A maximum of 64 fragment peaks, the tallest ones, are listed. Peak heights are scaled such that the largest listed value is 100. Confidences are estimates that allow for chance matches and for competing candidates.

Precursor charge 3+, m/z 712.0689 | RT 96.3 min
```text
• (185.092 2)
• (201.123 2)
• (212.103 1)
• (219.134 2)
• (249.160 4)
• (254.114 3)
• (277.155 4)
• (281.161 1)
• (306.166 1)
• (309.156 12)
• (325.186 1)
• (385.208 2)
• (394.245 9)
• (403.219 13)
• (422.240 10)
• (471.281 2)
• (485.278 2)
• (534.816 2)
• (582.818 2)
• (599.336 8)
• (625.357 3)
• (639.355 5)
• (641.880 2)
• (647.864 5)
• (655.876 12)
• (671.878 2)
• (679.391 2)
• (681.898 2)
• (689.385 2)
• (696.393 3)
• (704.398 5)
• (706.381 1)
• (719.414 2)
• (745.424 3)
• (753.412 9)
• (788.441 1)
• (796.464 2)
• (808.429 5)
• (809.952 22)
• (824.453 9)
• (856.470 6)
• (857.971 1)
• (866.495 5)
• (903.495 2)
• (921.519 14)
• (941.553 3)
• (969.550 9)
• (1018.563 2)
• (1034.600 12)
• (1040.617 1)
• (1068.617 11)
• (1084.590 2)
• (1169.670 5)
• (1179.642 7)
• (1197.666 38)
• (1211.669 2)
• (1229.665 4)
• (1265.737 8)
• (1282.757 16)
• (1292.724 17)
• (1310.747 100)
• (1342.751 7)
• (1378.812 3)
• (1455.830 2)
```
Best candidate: LYISKNHLVEIPPNLPSSL 99%
Monoisotopic mass: 2133.1834 Da
Backbone bonds with an ion: 12 of 18
Species: Mus musculus
Specificity: one end was not made by the enzyme
Order taken from the database: L1-Y2, I3-N6, P13-N14, S18-L19
Peak annotations:
b11: 1310.747
b10: 1197.666
b14++: 809.952
a11: 1282.757
y4: 403.219
b11++: 655.876
internal PPN: 309.156
b9: 1068.617
internal IPPN: 422.240
b8: 969.550
y8: 824.453
b10++: 599.336
b10-H2O: 1179.642
b7: 856.470
b15++: 866.495
a10: 1169.670
b12++: 704.398
b2: 277.155
a2: 249.160
a8: 941.553
b9++: 534.816
b6: 719.414
y2: 219.134
internal PS: 185.092
b8++: 485.278
y4-H2O: 385.208
y2-H2O: 201.123
internal PNL: 325.186
internal PN: 212.103
y3: 306.166

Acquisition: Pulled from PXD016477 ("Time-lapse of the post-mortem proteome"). organism=Mus musculus. Conditions of this sample: strain: CBB6F1; material: mandible (dentary); genotype: wild type; treatment: post-mortem at 21 °C; time: 24 h post-mortem. Digestion was done with trypsin. Spectrometer: Q Exactive.